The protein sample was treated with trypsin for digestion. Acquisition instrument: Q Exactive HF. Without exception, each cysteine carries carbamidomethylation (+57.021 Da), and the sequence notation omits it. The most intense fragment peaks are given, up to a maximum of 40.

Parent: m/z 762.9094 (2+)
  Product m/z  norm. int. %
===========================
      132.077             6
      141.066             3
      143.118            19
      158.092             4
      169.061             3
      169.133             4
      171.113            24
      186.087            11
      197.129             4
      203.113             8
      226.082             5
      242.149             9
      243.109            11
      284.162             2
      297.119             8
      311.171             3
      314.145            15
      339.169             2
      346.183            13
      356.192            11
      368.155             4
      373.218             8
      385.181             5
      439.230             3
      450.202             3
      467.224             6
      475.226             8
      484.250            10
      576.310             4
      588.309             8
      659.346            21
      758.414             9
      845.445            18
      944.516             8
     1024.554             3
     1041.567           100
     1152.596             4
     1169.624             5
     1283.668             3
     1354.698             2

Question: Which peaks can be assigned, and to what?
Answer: 143.118 is a2; 158.092 is y1-NH3; 169.133 is int. PV-CO; 171.113 is b2; 186.087 is int. AN; 197.129 is int. PV; 242.149 is b3; 243.109 is int. NQ; 284.162 is int. PVS; 314.145 is int. ANQ; 339.169 is b4-NH3; 346.183 is y4; 356.192 is b4; 439.230 is int. NQPV; 467.224 is b5-NH3; 475.226 is y5; 484.250 is b5; 576.310 is y12-H2O^2; 588.309 is y6; 659.346 is y7; 758.414 is y8; 845.445 is y9; 944.516 is y10; 1041.567 is y11; 1152.596 is y12-NH3; 1169.624 is y12; 1283.668 is y13; 1354.698 is y14

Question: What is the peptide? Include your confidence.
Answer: AVANQPVSVAIEGGGR, probability 0.99

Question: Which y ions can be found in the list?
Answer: y4, y5, y6, y7, y8, y9, y10, y11, y12, y13 and y14.